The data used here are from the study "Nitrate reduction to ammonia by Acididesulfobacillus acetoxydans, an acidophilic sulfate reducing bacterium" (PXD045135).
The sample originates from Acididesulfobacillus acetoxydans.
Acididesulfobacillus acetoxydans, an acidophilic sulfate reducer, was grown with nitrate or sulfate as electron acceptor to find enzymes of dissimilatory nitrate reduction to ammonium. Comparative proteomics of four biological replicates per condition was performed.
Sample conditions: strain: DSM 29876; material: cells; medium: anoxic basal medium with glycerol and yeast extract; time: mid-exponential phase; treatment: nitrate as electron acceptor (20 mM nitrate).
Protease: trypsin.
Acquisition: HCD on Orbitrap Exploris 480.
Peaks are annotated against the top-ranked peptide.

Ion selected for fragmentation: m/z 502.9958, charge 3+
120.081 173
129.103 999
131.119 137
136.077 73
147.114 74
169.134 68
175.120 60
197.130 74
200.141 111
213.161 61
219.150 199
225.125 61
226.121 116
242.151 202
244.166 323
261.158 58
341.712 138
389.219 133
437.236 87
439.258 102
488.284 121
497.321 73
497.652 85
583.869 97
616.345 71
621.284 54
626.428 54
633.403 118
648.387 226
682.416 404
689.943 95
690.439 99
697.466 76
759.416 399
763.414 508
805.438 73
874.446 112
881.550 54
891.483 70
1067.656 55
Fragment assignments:
- 147.114: y1
- 244.166: y2
- 682.416: y6
- 341.712: y6++
- 881.550: y8
- 1067.656: y10
- 583.869: y11++
- 633.403: y12++
- 689.943: y13++
- 626.428: b6
- 697.466: b7
- 129.103: y1-H2O
- 497.321: p-NH3+++
- 439.258: int PVLE
- 497.652: p-NH3+++ iso1
- 690.439: y13++ iso1
Match: KLVVSVAKPVLEPK (99%)
PTMs: none; Calculated monoisotopic mass: 1505.9545 Da; Mass error: +7.3 ppm; Share of listed intensity explained: 47%; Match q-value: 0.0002; Organism: Acididesulfobacillus acetoxydans; Measured neutral mass: 1505.966 Da
Another precursor seems to contribute: IQFQVGANK (2+), giving b2 242.151, y2 261.158, b3 389.219, y5 488.284, y6 616.345, y7 763.414